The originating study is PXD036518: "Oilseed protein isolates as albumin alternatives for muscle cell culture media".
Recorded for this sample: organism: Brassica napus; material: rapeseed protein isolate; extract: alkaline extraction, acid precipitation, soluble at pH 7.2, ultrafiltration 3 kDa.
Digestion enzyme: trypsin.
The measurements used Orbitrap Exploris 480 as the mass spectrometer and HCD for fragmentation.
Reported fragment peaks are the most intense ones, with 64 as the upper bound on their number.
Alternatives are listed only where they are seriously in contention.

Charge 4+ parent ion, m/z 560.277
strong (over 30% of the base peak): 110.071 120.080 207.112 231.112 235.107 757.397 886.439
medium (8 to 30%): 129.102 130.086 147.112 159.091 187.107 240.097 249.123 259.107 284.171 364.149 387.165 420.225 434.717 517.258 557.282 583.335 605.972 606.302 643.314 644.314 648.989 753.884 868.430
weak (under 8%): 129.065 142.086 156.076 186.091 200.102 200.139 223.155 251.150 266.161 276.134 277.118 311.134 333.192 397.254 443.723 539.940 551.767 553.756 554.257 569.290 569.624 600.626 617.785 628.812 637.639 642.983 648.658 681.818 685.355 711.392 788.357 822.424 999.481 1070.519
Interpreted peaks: 147.112 y(1), 284.171 y(2), 397.254 y(3), 583.335 y(4), 711.392 y(5), 420.225 y(6)^2, 999.481 y(7), 1070.519 y(8), 628.812 y(9)^2, 685.355 y(10)^2, 753.884 y(11)^2, 569.290 y(13)^3, 277.118 b(2), 129.102 y(1)-H2O, 130.086 y(1)-NH3, 266.161 y(2)-H2O, 822.424 y(6)-NH3, 259.107 b(2)-H2O, 387.165 b(3)-H2O, 249.123 a(2), 110.071 imm. H, 120.080 imm. F, 159.091 imm. W, 569.624 y(13)^3 isotope
Best match: EFQQAQHLK[Carboxymethyl]AC[Carbamidomethyl]QQWLHK [more likely than not]